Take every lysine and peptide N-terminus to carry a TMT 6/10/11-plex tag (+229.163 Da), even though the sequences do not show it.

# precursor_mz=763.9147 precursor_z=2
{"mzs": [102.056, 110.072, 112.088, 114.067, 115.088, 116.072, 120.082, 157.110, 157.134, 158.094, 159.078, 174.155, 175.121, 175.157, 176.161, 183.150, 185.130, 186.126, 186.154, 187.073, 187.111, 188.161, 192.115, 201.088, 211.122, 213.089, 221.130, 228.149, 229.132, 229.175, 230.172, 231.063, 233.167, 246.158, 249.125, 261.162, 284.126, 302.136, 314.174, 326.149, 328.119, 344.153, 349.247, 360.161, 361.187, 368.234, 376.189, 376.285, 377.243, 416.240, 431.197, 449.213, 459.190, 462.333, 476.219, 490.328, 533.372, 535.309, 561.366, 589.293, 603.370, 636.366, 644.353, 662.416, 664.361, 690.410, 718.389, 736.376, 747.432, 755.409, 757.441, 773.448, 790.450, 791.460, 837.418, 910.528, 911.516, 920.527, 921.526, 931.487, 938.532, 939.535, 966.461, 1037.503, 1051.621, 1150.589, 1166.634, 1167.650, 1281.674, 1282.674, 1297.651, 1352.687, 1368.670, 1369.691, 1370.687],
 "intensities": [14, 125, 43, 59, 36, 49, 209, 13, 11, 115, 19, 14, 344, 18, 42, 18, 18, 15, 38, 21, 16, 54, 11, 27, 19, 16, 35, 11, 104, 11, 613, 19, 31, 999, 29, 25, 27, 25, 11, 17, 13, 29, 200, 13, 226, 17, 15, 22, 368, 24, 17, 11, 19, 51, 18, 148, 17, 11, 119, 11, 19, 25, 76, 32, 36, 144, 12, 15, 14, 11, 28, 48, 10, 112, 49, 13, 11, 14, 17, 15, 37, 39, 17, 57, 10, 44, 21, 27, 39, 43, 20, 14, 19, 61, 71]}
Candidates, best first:
1) FIAETFLDDAR: 99%
Formula: C67[13C]4H108N15[15N]O21; Precursor error: +11.1 ppm; Intensity explained: 80%; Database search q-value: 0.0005; Stretches of unproven order: none
Peak assignments: [(102.056, "imm(E)"), (112.088, "imm(R-NH3)"), (120.082, "imm(F)"), (157.110, "y1-H2O+"), (157.134, "int. IA-CO"), (158.094, "y1-NH3+"), (159.078, "int. DA-CO"), (175.121, "y1+"), (185.130, "int. IA"), (187.073, "int. DA"), (201.088, "int. AE"), (221.130, "int. TF-CO"), (228.149, "y2-H2O+"), (229.132, "y2-NH3+"), (230.172, "cleaved tag"), (231.063, "int. DD"), (233.167, "int. FL-CO"), (246.158, "y2+"), (249.125, "int. TF"), (261.162, "int. FL"), (284.126, "int. AET-H2O"), (302.136, "int. AET"), (314.174, "int. IAE"), (349.247, "a1+"), (361.187, "y3+"), (376.189, "int. FLD"), (377.243, "b1+"), (459.190, "y4-NH3+"), (462.333, "a2+"), (476.219, "y4+"), (490.328, "b2+"), (533.372, "a3+"), (561.366, "b3+"), (589.293, "y5+"), (662.416, "a4+"), (690.410, "b4+"), (736.376, "y6+"), (755.409, "p-NH3++"), (773.448, "b5-H2O+"), (791.460, "b5+"), (837.418, "y7+"), (910.528, "a6+"), (920.527, "b6-H2O+"), (921.526, "b6-H2O+ isotope"), (938.532, "b6+"), (939.535, "b6+ isotope"), (966.461, "y8+"), (1037.503, "y9+"), (1051.621, "b7+"), (1150.589, "y10+"), (1166.634, "b8+"), (1281.674, "b9+"), (1282.674, "b9+ isotope")]

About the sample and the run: The enzyme used for digestion was trypsin. The experiment used HCD for fragmentation.